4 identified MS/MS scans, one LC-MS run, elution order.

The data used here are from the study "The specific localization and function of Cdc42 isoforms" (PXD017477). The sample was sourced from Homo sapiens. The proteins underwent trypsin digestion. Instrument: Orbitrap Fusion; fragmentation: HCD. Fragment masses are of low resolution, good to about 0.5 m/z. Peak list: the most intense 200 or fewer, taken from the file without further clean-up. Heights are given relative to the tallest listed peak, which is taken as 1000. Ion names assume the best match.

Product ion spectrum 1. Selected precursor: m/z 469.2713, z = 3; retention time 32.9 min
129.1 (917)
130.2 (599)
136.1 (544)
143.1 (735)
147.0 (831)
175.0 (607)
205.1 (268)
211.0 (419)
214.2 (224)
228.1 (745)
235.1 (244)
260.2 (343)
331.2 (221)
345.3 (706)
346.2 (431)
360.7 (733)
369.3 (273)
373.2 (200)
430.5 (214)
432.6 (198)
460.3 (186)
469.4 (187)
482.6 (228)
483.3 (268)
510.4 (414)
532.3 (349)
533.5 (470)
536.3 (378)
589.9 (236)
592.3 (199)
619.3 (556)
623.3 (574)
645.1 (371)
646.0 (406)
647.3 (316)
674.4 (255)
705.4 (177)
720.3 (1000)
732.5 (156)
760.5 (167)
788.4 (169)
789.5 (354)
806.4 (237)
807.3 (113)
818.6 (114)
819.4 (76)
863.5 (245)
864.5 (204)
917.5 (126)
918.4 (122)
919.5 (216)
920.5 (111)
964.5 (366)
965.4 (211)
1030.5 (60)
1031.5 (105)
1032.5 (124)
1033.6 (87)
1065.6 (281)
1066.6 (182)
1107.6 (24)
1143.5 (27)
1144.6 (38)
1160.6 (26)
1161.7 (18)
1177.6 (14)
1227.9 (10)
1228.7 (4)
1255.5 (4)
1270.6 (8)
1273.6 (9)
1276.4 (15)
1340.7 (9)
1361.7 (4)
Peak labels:
* 129.1 = y1-H2O
* 147.0 = y1
* 211.0 = b2-NH3
* 228.1 = b2
* 260.2 = y2
* 345.3 = b9+++
* 373.2 = y3
* 432.6 = y7++
* 482.6 = y8++
* 510.4 = y4
* 533.5 = y9++
* 589.9 = y10++
* 647.3 = y5
* 760.5 = y6
* 863.5 = y7
* 964.5 = y8
* 965.4 = y8 13C
* 1065.6 = y9
* 1066.6 = y9 13C
* 1160.6 = y10-H2O
* 1161.7 = y10-H2O 13C
Best candidate: VQLTTCIHHIIK [strong, 90%]
Taxon: Homo sapiens | Observed mass: 1404.792 Da

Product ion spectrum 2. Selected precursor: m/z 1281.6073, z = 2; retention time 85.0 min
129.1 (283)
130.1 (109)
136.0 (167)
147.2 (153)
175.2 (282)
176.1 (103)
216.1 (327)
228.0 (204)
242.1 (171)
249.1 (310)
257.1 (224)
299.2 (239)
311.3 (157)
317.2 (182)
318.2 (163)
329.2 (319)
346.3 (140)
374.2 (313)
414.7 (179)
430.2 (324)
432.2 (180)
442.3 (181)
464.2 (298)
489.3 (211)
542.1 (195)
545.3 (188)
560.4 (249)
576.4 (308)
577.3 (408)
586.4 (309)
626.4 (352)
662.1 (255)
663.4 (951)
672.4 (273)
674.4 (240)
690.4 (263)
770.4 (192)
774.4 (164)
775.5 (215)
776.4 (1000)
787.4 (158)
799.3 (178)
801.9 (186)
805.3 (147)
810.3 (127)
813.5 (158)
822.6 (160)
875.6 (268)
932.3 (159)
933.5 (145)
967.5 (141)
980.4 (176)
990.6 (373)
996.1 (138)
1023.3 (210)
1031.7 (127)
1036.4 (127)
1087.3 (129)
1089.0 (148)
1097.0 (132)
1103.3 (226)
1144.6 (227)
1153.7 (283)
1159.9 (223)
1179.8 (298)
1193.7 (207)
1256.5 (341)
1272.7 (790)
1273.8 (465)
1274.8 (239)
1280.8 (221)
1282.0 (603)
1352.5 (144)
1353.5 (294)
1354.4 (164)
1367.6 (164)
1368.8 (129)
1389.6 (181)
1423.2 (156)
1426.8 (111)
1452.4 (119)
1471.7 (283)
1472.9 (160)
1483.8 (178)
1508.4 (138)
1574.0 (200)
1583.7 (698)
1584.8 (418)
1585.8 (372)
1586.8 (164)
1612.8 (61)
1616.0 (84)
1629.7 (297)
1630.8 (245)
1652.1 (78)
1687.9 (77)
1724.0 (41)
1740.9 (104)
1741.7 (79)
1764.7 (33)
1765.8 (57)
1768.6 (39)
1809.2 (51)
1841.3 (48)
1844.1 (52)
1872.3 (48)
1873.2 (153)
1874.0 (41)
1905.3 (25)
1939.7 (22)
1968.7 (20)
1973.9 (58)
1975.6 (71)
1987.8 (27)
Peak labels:
* 129.1 = y1-H2O
* 136.0 = immonium Y
* 147.2 = y1
* 249.1 = b2
* 257.1 = y2-H2O
* 374.2 = y3
* 464.2 = b4
* 489.3 = y4
* 560.4 = b5-NH3
* 576.4 = y5
* 577.3 = b5
* 663.4 = y6
* 672.4 = b6-H2O
* 690.4 = b6
* 776.4 = y7
* 787.4 = b7-H2O
* 805.3 = b7
* 875.6 = y8
* 990.6 = y9 or b9
* 1153.7 = y10
* 1256.5 = y11
* 1272.7 = p-H2O++
* 1367.6 = y12-NH3
* 1471.7 = y13
* 1472.9 = y13 13C
* 1612.8 = y15-NH3
* 1629.7 = y15
* 1630.8 = y15 13C
* 1687.9 = b15
* 1768.6 = b16-H2O
Best candidate: FTSQLLDQGTSQCYDVLSSDVQK [strong, 90%]
Taxon: Homo sapiens | Observed mass: 2561.200 Da

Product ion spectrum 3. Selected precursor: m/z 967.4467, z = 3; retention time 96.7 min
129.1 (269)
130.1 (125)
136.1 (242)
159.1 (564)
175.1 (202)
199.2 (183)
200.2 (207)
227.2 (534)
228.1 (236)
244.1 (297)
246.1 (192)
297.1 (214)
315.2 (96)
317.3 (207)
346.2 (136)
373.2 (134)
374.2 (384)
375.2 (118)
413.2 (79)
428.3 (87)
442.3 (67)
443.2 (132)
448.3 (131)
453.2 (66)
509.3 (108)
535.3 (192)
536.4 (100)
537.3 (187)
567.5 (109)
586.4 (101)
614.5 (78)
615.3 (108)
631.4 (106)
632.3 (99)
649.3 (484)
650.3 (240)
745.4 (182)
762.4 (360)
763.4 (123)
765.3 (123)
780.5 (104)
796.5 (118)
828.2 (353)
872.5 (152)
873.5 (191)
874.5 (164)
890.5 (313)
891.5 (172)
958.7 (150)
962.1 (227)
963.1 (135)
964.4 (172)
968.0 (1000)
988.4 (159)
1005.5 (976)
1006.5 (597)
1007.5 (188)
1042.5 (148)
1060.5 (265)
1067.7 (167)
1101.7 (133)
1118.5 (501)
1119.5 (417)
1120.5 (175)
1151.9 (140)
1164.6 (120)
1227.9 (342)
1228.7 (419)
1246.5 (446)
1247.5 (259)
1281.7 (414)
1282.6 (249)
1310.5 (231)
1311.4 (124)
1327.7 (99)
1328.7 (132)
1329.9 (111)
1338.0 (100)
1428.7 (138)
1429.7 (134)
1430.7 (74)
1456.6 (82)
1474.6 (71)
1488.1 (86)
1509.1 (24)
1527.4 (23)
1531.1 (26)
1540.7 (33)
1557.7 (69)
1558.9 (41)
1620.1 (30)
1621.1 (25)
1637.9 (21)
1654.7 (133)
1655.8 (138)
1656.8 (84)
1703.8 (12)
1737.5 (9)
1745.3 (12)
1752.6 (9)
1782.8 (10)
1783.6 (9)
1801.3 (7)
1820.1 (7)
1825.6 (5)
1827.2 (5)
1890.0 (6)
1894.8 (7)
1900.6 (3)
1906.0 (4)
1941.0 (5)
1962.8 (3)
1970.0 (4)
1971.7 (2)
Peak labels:
* 136.1 = immonium Y
* 159.1 = immonium W
* 175.1 = y1
* 227.2 = b2-NH3
* 244.1 = b2
* 246.1 = y2
* 317.3 = y3
* 373.2 = b3
* 448.3 = y4
* 535.3 = y5
* 631.4 = y6-H2O
* 649.3 = y6
* 650.3 = y6 13C
* 745.4 = y7-NH3
* 762.4 = y7
* 763.4 = y7 13C
* 828.2 = y14++
* 872.5 = b8 or y8-H2O
* 873.5 = y8-NH3
* 890.5 = y8
* 891.5 = y8 13C
* 964.4 = y16++
* 988.4 = y9-NH3
* 1005.5 = y9
* 1006.5 = y9 13C
* 1042.5 = b10-H2O
* 1060.5 = b10
* 1118.5 = y10
* 1119.5 = y10 13C
* 1246.5 = b11
* 1247.5 = b11 13C
* 1281.7 = y11
* 1282.6 = y11 13C
* 1428.7 = y12
* 1429.7 = y12 13C
* 1540.7 = y13-NH3
* 1557.7 = y13
* 1558.9 = y13 13C
* 1654.7 = y14
* 1655.8 = y14 13C
* 1782.8 = b15
* 1783.6 = b15 13C
Best candidate: DQEENKGATSWPEFYIDQLNSMAAR [very strong, 99%]
Monoisotopic mass: 2899.3083 Da | Backbone bonds with an ion: 18 of 24 | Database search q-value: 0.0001 | Taxon: Homo sapiens | Observed mass: 2899.318 Da

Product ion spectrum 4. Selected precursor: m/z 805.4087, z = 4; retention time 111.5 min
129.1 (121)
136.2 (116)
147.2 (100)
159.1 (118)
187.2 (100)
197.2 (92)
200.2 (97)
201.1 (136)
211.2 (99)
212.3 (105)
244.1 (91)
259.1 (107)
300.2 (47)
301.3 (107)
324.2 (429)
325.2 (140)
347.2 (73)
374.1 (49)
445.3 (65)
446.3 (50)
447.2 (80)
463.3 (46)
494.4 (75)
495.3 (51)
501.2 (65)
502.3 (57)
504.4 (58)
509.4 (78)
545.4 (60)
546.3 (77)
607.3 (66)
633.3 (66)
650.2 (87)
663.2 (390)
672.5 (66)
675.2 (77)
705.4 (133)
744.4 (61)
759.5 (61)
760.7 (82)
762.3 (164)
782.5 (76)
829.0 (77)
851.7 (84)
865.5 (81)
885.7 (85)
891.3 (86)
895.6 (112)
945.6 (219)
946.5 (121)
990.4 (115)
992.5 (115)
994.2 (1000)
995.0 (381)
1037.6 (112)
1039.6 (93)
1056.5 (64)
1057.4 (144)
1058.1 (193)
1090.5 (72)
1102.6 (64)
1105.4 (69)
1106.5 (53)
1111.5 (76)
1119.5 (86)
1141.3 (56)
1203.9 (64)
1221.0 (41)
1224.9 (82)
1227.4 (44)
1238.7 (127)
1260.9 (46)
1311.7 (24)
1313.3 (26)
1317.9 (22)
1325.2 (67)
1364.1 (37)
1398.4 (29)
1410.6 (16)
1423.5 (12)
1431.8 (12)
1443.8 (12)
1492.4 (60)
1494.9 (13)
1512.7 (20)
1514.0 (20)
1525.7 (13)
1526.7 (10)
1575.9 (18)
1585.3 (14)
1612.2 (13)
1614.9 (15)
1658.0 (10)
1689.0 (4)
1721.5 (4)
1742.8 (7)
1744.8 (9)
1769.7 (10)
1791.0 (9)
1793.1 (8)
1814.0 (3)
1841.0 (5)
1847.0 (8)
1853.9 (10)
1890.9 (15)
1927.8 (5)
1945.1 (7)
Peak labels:
* 129.1 = y1-H2O
* 136.2 = immonium Y
* 147.2 = y1
* 159.1 = immonium W
* 200.2 = y2-H2O
* 201.1 = y2-NH3
* 300.2 = b2-H2O
* 447.2 = b3
* 494.4 = y4
* 546.3 = b4
* 633.3 = y6-NH3
* 650.2 = y6
* 663.2 = y18+++
* 744.4 = b6-H2O
* 762.3 = b6
* 945.6 = y17++
* 990.4 = b8
* 994.2 = y18++
* 1090.5 = y10
* 1119.5 = b9
* 1311.7 = b11-H2O
* 1492.4 = b26-H2O++
Best candidate: WMEVCLVEELPPTTELEEGLRNGVYLAK [strong, 90%]
Taxon: Homo sapiens | Observed mass: 3217.606 Da